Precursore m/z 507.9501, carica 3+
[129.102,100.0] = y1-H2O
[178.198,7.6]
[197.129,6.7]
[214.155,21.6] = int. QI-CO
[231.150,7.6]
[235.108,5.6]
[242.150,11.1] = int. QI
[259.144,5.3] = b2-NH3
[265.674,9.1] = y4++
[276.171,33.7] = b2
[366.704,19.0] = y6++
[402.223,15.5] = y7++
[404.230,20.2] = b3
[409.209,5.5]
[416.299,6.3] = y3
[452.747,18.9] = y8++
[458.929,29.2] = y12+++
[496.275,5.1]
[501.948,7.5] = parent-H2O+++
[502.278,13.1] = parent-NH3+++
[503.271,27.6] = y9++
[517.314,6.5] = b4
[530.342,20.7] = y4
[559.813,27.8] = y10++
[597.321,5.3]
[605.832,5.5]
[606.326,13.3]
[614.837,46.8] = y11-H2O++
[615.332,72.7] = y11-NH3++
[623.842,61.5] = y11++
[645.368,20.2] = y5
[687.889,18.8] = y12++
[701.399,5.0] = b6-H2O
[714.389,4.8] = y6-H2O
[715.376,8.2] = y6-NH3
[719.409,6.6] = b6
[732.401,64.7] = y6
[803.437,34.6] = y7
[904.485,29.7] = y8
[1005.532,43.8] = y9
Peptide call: FKQITTASDNLRK, 0.99
Modifications: none
Precursor error: -1.7 ppm
Intensity explained: 93%
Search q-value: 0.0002
Protein: Uncharacterized protein (LOC112291799, A0A2K1JIX3)
Neutral mass: 1520.828 Da
Order not shown by the fragments: L11-K13

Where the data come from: The sample derives from Physcomitrium patens. Sample details: material: gametophore; extract: endogenous peptides. Keep in mind that nobody digested this sample with a protease before measuring it. The mass spectrometer used was Q Exactive HF, with HCD as the fragmentation method.